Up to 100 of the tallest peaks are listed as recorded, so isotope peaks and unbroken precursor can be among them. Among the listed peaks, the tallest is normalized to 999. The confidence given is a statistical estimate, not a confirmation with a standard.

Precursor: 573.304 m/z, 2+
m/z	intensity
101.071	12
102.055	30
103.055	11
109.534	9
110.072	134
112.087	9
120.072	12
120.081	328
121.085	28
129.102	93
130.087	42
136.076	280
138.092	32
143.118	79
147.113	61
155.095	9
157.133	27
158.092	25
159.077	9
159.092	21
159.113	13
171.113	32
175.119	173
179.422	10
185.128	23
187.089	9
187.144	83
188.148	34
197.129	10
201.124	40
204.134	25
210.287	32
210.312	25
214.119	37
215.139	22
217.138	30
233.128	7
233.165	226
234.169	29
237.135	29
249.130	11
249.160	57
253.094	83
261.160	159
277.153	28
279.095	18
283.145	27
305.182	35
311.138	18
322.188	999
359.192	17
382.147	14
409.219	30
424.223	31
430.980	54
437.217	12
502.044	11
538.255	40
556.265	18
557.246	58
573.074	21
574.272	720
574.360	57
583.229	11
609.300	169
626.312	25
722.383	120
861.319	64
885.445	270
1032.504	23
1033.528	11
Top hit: LFYLAEAYR (secure)
Taxon: Bacillus subtilis | Observed mass: 1144.593 Da | Residues whose order the peaks leave open: L1-F2, A5-E6, A7-Y8
Explained peaks:
175.119: y1
409.219: y3
609.300: y5
722.383: y6
885.445: y7
261.160: b2
424.223: b3
158.092: y1-NH3
233.165: a2
157.133: int(LA-CO)
185.128: int(LA)
249.160: int(YL-CO)
277.153: int(YL)
283.145: int(FY-CO)
311.138: int(FY)
102.055: Imm-E
112.087: Imm-R-NH3
120.081: Imm-F
136.076: Imm-Y
121.085: Imm-F+i
234.169: a2+i

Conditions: The specimen is from Bacillus subtilis subsp. subtilis str. 168. Experimental condition: strain: 168. Protein digestion was performed with trypsin. The mass spectrometer used for acquisition was Q Exactive.